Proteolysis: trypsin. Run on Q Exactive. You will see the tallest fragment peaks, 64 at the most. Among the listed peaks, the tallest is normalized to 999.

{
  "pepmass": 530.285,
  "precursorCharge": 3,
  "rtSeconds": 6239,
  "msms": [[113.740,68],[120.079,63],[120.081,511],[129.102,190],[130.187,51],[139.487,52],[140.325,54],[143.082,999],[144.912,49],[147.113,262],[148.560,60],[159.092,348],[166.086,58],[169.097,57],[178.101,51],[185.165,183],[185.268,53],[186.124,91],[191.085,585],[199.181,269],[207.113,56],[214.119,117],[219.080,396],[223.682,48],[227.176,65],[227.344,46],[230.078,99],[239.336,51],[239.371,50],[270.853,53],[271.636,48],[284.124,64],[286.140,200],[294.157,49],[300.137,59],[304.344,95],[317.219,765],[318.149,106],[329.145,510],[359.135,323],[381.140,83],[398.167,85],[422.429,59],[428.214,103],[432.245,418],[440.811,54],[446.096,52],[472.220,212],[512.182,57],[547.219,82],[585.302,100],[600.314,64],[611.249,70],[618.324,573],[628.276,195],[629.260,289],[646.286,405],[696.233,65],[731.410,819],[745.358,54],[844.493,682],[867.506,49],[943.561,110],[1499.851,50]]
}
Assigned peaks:
y1+	147.113
y3+	317.219
y4+	432.245
y5+	618.324
y6+	731.410
y7+	844.493
y8+	943.561
b2+	219.080
b3+	318.149
b5+	547.219
b6+	646.286
b7+	745.358
y1-H2O+	129.102
y5-H2O+	600.314
b3-H2O+	300.137
b6-H2O+	628.276
b6-NH3+	629.260
a2+	191.085
int NV-CO	186.124
int II-CO	199.181
int NV	214.119
int II	227.176
int DN	230.078
int DGL	286.140
int VDN	329.145
int WDG	359.135
int VDNV	428.214
int IWDG	472.220
Imm-W	159.092
Proposed peptide: SMVDNVVIIWDGLK
Est. probability: 99%
Formula: C72H117N17O21S
Precursor neutral mass: 1587.833 Da